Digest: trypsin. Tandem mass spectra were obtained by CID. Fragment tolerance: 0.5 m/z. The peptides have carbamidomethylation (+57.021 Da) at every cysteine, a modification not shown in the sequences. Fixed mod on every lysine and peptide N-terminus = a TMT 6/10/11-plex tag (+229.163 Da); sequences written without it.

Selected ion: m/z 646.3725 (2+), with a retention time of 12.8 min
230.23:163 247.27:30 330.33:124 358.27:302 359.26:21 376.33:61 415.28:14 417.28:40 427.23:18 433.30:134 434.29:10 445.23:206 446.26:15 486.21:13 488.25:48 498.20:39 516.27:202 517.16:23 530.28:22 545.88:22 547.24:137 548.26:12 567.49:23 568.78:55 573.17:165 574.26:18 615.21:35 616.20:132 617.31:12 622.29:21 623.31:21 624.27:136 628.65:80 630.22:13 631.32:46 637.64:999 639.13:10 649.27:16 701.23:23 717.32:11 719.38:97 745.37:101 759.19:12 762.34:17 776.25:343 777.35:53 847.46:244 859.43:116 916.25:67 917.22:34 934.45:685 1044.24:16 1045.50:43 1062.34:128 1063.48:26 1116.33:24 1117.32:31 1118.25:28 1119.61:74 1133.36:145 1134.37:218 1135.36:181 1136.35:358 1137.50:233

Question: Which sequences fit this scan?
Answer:
1) QSAGATNGK (confidence 0.99)

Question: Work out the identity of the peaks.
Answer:
ion	m/z
a1	330.33
b1 or y1-H2O	358.27
y1	376.33
y2-H2O	415.28
a2	417.28
b2-H2O	427.23
y2	433.30
y2 iso1	434.29
b2	445.23
b2 iso1	446.26
a3	488.25
b3-H2O	498.20
b3	516.27
b3 iso1	517.16
y3-NH3	530.28
y3	547.24
y3 iso1	548.26
b4	573.17
b4 iso1	574.26
y4-NH3	631.32
precursor-H2O(2+)	637.64
y5	719.38
b6	745.37
y6	776.25
y6 iso1	777.35
y7	847.46
b7	859.43
y8	934.45

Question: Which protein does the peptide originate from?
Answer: Calmodulin regulator protein PCP4 (Pcp4, P63054), residues 5 to 13; the same sequence is also encoded elsewhere (other genes: 1).

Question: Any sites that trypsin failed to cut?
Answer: Zero missed sites.

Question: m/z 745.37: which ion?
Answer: That peak, m/z 745.37, is b6: the first 6 residues (QSAGAT), charge 1+.